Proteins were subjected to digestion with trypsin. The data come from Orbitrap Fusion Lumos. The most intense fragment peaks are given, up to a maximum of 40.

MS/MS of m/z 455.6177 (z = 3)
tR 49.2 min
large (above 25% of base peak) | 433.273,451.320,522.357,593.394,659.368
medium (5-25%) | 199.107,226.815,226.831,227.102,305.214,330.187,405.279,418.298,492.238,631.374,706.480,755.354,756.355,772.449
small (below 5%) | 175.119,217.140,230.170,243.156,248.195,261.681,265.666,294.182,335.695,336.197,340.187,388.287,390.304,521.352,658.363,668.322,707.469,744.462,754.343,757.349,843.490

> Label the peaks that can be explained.
199.107 -> int. PE-CO | 227.102 -> int. PE | 261.681 -> y2^2 | 305.214 -> whole tag | 340.187 -> int. PEL | 405.279 -> a1 | 433.273 -> b1 | 451.320 -> y1 | 522.357 -> y2 | 593.394 -> y3 | 631.374 -> a3 | 659.368 -> b3 | 706.480 -> y4 | 744.462 -> a4 | 772.449 -> b4 | 843.490 -> b5

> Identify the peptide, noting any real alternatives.
  [+304.2071]-QPELAAK[+304.2071] (highly likely, 85%)
  [+304.2071]-QPEIAAK[+304.2071] (less likely, 15%)

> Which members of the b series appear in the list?
b1, b3, b4 and b5.

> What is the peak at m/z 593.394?
mz=593.394; ion=y3; description=the last 3 residues (AAK), charge 1+

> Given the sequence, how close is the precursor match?
The mass error is -0.6 ppm, as the calculated m/z is 455.6180.

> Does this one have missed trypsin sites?
None present.